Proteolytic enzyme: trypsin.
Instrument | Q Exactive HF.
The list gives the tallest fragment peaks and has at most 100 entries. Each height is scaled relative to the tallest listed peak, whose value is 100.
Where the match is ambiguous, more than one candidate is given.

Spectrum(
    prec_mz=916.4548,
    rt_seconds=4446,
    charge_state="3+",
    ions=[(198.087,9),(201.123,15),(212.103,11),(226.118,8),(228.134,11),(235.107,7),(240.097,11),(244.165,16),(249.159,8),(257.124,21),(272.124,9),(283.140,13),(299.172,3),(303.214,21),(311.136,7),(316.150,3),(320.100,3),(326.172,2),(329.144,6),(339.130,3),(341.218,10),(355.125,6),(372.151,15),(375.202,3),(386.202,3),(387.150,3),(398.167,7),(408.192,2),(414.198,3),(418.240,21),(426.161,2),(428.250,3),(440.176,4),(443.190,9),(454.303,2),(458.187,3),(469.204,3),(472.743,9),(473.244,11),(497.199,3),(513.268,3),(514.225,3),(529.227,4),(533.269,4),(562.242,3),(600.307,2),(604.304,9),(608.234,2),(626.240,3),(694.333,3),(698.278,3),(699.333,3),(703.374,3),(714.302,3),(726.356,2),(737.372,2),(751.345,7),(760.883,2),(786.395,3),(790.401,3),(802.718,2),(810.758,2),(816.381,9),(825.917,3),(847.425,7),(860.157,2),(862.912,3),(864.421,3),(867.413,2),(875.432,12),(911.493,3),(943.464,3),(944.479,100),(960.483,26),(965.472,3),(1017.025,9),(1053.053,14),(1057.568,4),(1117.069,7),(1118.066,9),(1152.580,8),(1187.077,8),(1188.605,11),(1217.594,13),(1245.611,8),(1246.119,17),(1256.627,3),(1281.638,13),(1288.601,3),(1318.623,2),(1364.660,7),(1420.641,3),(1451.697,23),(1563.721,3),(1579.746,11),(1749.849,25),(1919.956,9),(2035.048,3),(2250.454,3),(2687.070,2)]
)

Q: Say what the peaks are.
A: 944.479 -> y(9), 960.483 -> y(18)²⁺, 1749.849 -> y(16), 1451.697 -> y(13), 418.240 -> y(3), 303.214 -> y(2), 1217.594 -> y(11), 875.432 -> y(16)²⁺, 228.134 -> GIG internal, 1579.746 -> y(14), 341.218 -> IGIG internal, 604.304 -> y(5), 472.743 -> y(9)²⁺, 1919.956 -> y(18), 1017.025 -> y(19)²⁺, 272.124 -> AAE internal, 226.118 -> b(3)-H2O, 1152.580 -> y(22)²⁺, 1117.069 -> y(21)²⁺, 847.425 -> y(8), 235.107 -> SF internal, 1364.660 -> y(12), 533.269 -> y(4), 1057.568 -> y(10), 703.374 -> y(6), 299.172 -> GLQ internal, 790.401 -> y(7), 386.202 -> GLQS internal, 867.413 -> b(10)-H2O, 726.356 -> y(13)²⁺

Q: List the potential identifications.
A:
1) TAAEAAEAIGIGLQSFC(+57.02)IPGSVADDRK [high]

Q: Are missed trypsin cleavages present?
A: The peptide has 1, after R26.